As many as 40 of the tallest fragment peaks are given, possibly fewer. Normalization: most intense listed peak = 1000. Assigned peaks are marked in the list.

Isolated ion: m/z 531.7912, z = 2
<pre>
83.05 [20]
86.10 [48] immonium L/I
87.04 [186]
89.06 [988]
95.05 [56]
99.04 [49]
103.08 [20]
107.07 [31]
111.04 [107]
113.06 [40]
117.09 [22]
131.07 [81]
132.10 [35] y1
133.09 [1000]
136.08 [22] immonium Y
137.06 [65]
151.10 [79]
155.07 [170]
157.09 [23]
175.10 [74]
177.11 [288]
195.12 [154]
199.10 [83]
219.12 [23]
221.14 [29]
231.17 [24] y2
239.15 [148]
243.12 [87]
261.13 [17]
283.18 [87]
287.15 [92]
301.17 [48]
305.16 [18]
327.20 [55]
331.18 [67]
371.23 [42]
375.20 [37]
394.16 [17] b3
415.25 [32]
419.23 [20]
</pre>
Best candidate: TEYLEPVVL - 0.90
Calculated monoisotopic mass: 1061.5645 Da; Error: +3.2 ppm; Protein: Translation factor GUF1, mitochondrial (GUF1, Q8N442); Species: Homo sapiens; Order taken from the database: T1-Y3, L4-V7

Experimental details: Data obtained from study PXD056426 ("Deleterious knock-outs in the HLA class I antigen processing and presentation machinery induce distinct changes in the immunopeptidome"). Origin (species): Homo sapiens. The analysis was done without digesting the sample with a protease. MS/MS on Q Exactive HF, fragmentation by HCD.